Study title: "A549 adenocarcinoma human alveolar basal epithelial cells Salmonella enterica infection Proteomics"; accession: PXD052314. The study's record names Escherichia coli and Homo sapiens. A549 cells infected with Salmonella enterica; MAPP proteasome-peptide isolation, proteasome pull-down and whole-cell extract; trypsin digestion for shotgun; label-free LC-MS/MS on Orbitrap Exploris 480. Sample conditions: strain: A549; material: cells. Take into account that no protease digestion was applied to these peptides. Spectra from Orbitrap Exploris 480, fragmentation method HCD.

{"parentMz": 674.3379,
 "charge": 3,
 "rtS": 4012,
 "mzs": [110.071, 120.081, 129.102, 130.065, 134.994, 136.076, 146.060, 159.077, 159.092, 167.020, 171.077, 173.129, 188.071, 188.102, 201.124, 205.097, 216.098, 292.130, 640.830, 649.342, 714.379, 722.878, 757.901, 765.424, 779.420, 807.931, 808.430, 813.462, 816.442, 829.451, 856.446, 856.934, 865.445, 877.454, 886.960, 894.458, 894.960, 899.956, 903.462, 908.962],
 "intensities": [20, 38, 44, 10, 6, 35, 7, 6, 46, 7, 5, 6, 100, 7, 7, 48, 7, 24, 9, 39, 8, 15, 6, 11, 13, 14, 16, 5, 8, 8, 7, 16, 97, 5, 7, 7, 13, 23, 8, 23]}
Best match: NTTVGRIRFHDFLGDSW 90%
Chemical formula: C91H133N27O26
Mass error: +0.2 ppm
Share of listed intensity explained: 65%
Taxon: Homo sapiens
Order taken from the database: N1-T2, T3-D11
Peak labels:
  865.445 b15++
  205.097 y1
  159.092 imm W
  649.342 b11++
  120.081 imm F
  292.130 y2
  908.962 b16++
  899.956 b16-H2O++
  110.071 imm H
  808.430 b14++ 13C
  856.934 b15-NH3++
  722.878 b12++
  807.931 b14++
  894.960 y15-H2O++ 13C
  779.420 b13++
  640.830 b11-NH3++
  903.462 y15++
  894.458 y15-H2O++
  201.124 internal TV
  216.098 b2
  856.446 b15-H2O++
  188.102 a2
  173.129 internal TV-CO